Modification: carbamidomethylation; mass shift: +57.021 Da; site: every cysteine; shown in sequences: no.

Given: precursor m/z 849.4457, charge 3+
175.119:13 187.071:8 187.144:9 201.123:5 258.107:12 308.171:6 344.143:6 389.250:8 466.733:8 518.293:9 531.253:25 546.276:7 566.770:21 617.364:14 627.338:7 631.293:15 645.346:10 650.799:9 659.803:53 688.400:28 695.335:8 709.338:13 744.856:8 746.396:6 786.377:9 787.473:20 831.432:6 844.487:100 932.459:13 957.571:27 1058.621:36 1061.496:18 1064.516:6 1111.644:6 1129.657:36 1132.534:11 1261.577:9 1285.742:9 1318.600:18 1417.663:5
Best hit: VAHHTVTGEEAEGVATIGVAVETLR
Conf.: 0.99
Could also be: -
PTMs: none | Precursor mass error: +0.6 ppm | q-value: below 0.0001 | Organism: Phaeodactylum tricornutum | Residues whose order the peaks leave open: V1-H3, H4-T5, G8-E9, T23-L24
Peak annotations:
mz,ion
844.49,y8
659.80,b13^2
1129.66,y11
1058.62,y10
688.40,y6
957.57,y9
531.25,b10^2
566.77,b11^2
787.47,y7
1318.60,b13
1061.50,b10
631.29,b12^2
617.36,y5
932.46,b9
709.34,b14^2
175.12,y1
258.11,internal-AEG
1132.53,b11
645.35,b6
650.80,b13-H2O^2
518.29,y4
1261.58,b12
1285.74,y13
786.38,b16-H2O^2
389.25,y3
744.86,b15^2
466.73,b9^2
187.07,internal-GE
627.34,b6-H2O
546.28,b5
746.40,b7
1111.64,y11-H2O
308.17,b3
1417.66,b14
201.12,internal-TV

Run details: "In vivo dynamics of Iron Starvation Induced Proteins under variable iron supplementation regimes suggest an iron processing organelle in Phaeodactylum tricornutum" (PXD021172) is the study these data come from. Sample from Phaeodactylum tricornutum. The sample: material: cells. The peptides result from digestion with trypsin. Mass spectrometer: Q Exactive Plus.